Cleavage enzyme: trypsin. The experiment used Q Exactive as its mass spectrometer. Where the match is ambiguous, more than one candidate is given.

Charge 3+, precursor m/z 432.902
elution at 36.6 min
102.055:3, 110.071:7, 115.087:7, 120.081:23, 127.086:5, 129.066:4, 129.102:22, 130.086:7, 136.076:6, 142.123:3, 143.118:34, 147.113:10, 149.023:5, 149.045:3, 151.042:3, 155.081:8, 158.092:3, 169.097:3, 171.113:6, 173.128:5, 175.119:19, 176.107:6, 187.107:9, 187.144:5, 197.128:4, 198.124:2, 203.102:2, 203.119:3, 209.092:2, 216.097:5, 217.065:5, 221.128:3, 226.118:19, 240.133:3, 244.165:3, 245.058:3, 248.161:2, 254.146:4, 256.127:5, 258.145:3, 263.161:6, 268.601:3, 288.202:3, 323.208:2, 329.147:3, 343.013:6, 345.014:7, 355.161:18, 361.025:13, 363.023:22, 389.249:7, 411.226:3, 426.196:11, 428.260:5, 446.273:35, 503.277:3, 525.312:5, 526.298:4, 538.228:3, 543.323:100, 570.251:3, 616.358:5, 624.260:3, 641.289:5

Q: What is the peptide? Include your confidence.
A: {"TNPQEALPGTIR": "99%"}

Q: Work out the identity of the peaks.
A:
ion	m/z
y1	175.119
y2	288.202
y3	389.249
y4	446.273
y5	543.323
b2	216.097
b5	570.251
b6	641.289
y1-17	158.092
y4-18	428.260
y5-18	525.312
y5-17	526.298
y5-18(2+)	263.161
b6-17	624.260
int PGT	256.127
int QEA	329.147
int PQE	355.161
int EALP	411.226
int PQEA	426.196
imm(E)	102.055

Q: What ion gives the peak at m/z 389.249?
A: That's y3 at m/z 389.249, in other words the last 3 residues (TIR), charge 1+.

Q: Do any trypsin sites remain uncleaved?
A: It has none.

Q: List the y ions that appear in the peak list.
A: y1, y2, y3, y4 and y5.